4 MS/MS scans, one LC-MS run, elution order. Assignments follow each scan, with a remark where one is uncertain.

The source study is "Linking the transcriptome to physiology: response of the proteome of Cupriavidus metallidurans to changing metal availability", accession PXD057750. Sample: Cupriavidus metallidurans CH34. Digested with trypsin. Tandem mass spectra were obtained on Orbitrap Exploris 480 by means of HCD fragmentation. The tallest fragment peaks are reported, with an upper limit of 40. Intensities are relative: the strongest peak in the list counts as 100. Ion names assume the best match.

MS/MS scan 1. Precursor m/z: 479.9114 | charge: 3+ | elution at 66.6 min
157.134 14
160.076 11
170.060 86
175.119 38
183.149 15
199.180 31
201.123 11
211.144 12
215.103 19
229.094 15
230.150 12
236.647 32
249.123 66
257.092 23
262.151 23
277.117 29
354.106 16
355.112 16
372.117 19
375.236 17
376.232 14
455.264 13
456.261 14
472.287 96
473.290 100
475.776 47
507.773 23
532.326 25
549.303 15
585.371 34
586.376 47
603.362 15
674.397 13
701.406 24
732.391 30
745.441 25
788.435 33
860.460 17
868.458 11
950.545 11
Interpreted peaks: 788.435: y7 | 507.773: y9^2+ +PE | 277.117: b2 +FE | 230.150: y2-64 | 950.545: y9-64 | 475.776: y9-64^2+ | 249.123: a2
Suggested sequence: FEFPERPGALM[Oxidation]K
Confidence: 45%
Other candidates: something else [55%]
Likely interfering peptide: VDAAAPLFR (2+, m/z 480.27): 175.119: y1 | 215.103: b2 | 532.326: y4 | 603.362: y5 | 674.397: y6 | 860.460: y8

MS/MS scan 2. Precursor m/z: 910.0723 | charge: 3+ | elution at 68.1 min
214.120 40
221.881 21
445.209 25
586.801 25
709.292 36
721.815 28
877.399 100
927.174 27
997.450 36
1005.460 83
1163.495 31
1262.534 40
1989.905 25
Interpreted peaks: 709.292: y6 | 877.399: y8 +PA | 1005.460: y10 +GA | 214.120: b2 +NV | 1163.495: b11
Suggested sequence: NVGSFDKNDDAVGTGM[Oxidation]VGAPAC[Carbamidomethyl]GDVMK
Confidence: 60%
Other candidates: something else [40%]

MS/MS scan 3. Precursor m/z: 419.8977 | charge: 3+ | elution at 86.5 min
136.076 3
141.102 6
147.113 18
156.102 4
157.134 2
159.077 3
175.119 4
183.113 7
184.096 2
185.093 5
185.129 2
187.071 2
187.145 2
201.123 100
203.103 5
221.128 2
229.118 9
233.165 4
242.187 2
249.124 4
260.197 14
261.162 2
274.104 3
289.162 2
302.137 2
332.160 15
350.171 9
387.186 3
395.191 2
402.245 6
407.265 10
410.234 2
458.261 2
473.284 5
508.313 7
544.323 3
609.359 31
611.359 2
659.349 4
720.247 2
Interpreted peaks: 175.119: y1 +R | 289.162: y2 +N | 402.245: y3 +L | 473.284: y4 +A | 544.323: y5 +A | 659.349: y6 +D | 302.137: b3 +VSD
Suggested sequence: VSDALLDAALNR
Confidence: 90%
Other candidates: none close

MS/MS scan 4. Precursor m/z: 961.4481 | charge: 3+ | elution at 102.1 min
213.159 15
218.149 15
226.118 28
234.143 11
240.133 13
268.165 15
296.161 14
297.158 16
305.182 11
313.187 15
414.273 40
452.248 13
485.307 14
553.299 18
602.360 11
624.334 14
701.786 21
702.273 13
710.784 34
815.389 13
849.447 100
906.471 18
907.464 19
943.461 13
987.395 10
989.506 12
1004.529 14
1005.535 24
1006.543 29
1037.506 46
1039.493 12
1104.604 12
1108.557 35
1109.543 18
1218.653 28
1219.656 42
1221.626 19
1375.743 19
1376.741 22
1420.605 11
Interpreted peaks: 234.143: y2 +SK | 305.182: y3 +A | 452.248: y4 +F | 553.299: y5 +T | 624.334: y6 +A | 849.447: y8 +PQ | 1037.506: y10 +GM | 1108.557: y11 +A | 1221.626: y12 +L | 313.187: b3 +QAI | 987.395: b9 | 296.161: b3-17 | 297.158: int(PQA)
Suggested sequence: QAIDDDSNQTGQM[Oxidation]VAALAGMPQATFASK
Confidence: 90%
Other candidates: none close